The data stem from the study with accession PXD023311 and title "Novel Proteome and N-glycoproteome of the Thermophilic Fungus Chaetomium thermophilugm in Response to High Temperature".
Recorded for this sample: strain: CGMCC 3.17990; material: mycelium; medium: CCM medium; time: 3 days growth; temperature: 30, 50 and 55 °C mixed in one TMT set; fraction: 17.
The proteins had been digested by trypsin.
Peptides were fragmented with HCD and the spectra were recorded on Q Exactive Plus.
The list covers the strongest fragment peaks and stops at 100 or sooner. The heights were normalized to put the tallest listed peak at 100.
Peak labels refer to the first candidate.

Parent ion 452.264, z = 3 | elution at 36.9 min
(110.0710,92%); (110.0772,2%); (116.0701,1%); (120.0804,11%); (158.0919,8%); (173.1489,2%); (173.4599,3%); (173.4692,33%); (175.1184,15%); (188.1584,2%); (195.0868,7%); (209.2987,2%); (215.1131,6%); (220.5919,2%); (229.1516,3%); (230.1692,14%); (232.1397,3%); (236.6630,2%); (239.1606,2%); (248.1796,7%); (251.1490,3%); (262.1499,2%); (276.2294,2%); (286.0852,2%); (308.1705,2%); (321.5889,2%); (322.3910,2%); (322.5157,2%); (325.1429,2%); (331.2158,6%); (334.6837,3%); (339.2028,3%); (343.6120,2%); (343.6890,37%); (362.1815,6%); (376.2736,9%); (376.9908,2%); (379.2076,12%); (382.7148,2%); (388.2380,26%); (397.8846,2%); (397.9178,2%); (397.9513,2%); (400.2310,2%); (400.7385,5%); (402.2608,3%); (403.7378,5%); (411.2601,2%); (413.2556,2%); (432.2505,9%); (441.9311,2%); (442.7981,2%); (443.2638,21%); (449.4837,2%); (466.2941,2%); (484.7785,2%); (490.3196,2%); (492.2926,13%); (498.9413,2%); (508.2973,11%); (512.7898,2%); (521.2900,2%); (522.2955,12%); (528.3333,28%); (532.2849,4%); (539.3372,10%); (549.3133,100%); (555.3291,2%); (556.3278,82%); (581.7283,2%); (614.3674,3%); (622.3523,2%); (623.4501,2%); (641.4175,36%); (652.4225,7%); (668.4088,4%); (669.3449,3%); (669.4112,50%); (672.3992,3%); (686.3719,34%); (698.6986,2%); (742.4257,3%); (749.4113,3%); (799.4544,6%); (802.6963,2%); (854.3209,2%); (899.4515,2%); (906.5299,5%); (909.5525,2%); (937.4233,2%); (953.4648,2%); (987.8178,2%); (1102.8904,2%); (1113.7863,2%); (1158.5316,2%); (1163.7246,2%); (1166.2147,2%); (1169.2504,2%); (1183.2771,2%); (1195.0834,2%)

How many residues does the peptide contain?
Peptide length = 11 residues.

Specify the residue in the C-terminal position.
Arginine, symbol R.

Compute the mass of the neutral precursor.
The neutral mass is 1353.770 Da, from (m/z − 1.00728) × 3.

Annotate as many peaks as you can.
175.1184 is y1, 232.1397 is y2, 379.2076 is y3, 492.2926 is y4, 549.3133 is y5, 686.3719 is y6, 343.6890 is y6++, 799.4544 is y7, 400.2310 is y7++, 512.7898 is y10++, 331.2158 is b1, 388.2380 is b2, 556.3278 is b4, 669.4112 is b5, 403.7378 is b6++, 432.2505 is b7++, 158.0919 is y1-NH3, 215.1131 is y2-NH3, 362.1815 is y3-NH3, 532.2849 is y5-NH3, 669.3449 is y6-NH3, 528.3333 is a4, 641.4175 is a5, 195.0868 is HG internal, 251.1490 is LH internal, 308.1705 is LHG internal, 339.2028 is GPAL internal, 110.0710 is H immonium, 120.0804 is F immonium, 230.1692 is whole tag

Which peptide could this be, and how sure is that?
[TMT6plex]-TGPALHGLFGR (confidence 99%)

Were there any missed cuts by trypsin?
There are none.

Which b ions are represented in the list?
b1, b2, b4, b5, b6 and b7.

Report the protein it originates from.
Cytochrome c (CTHT_0002850, G0RZG2, Chaetomium thermophilum), residues 33 to 43.